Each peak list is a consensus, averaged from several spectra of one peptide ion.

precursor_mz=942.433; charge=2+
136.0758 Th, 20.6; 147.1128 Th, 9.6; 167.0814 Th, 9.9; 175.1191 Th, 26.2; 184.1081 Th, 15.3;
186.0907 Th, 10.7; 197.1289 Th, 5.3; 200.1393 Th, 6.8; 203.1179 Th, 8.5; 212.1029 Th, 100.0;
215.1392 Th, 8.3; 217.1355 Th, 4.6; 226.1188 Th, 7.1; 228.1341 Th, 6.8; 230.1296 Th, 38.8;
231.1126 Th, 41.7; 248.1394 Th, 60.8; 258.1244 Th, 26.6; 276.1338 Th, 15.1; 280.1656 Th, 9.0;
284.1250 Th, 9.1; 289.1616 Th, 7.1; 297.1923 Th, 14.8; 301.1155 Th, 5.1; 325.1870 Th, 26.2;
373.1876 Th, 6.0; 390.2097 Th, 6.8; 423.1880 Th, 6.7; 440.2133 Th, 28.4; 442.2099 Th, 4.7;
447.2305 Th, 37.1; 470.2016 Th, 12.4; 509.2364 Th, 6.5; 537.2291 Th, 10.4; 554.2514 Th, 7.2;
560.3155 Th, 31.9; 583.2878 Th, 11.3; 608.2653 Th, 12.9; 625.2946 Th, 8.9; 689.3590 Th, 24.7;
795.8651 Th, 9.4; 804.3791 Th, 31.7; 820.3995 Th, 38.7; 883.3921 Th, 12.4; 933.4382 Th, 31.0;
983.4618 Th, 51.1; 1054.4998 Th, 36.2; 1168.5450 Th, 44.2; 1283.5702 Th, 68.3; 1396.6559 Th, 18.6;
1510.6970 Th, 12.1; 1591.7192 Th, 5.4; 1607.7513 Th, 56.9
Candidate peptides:
  QFPN[Deamidated]IDNAYMELGTNR: 0.99
Mods: deamidation on N4 | Formula: C81H122N22O28S | Explained intensity: 52% | Cleavages seen: 14 of 15 | Protein: Glutamine-binding periplasmic protein (glnH, P0AEQ3) | Residues: 157-172 | Species: Escherichia coli | Order not fixed by the main ion series: Q1-F2
Identified fragments:
* 175.1191 = y1 +R
* 289.1616 = y2 +N
* 390.2097 = y3 +T
* 447.2305 = y4 +G
* 560.3155 = y5 +L
* 689.3590 = y6 +E
* 820.3995 = y7 +M
* 983.4618 = y8 +Y
* 1054.4998 = y9 +A
* 1168.5450 = y10 +N
* 1283.5702 = y11 +D
* 1396.6559 = y12 +I
* 276.1338 = b2 +QF
* 373.1876 = b3 +P
* 1591.7192 = y14-NH3
* 795.8651 = y14-H2O²⁺
* 258.1244 = b2-H2O
* 470.2016 = b4-H2O
* 583.2878 = b5-H2O
* 883.3921 = b8-H2O
* 248.1394 = a2
* 186.0907 = internal-NA
* 301.1155 = internal-DNA
* 136.0758 = immonium Y

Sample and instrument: In terms of species, the sample is from Escherichia coli. Precursors were fragmented using HCD.